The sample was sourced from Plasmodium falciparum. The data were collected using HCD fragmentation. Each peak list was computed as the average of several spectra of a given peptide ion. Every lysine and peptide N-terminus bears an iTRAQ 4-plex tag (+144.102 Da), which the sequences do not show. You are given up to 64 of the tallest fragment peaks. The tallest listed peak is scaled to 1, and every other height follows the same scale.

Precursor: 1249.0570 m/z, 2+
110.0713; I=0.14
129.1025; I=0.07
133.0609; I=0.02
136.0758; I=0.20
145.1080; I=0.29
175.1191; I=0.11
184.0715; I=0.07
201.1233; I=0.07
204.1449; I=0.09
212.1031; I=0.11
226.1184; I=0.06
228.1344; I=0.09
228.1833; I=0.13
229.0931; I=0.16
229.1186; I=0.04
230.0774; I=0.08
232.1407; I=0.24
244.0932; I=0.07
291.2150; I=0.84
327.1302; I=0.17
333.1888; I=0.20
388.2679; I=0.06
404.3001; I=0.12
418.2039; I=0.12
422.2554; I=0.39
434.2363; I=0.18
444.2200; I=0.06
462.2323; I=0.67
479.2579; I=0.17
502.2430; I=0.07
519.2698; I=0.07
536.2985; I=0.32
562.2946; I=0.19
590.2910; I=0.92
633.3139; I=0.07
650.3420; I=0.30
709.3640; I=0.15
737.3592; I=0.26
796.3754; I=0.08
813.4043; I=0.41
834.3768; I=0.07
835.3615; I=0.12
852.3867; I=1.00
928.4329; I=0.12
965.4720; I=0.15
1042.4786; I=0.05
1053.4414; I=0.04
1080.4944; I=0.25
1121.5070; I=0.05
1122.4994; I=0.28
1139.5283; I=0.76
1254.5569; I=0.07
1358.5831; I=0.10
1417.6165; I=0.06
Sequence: STEQFDIDYDPNDYNNMK
Est. probability: 99%
Could also be: -
Chemical formula: C102[13C]6H157N25[15N]2O39S
Stretches of unproven order: none
Annotated peaks: 136.0758 -> Imm-Y, 145.1080 -> whole tag, 201.1233 -> DI-CO internal, 204.1449 -> a1, 212.1031 -> PN internal, 229.0931 -> NN internal, 229.1186 -> DI internal, 230.0774 -> ND internal, 232.1407 -> b1, 291.2150 -> y1, 327.1302 -> DPN internal, 333.1888 -> b2, 422.2554 -> y2, 434.2363 -> a3, 444.2200 -> b3-H2O, 462.2323 -> b3, 519.2698 -> y3-NH3, 536.2985 -> y3, 562.2946 -> a4, 590.2910 -> b4, 633.3139 -> y4-NH3, 650.3420 -> y4, 709.3640 -> a5, 737.3592 -> b5, 796.3754 -> y5-NH3, 813.4043 -> y5, 834.3768 -> b6-H2O, 835.3615 -> b6-NH3, 852.3867 -> b6, 928.4329 -> y6, 965.4720 -> b7, 1042.4786 -> y7, 1080.4944 -> b8, 1122.4994 -> y8-NH3, 1139.5283 -> y8, 1254.5569 -> y9, 1358.5831 -> b10, 1417.6165 -> y10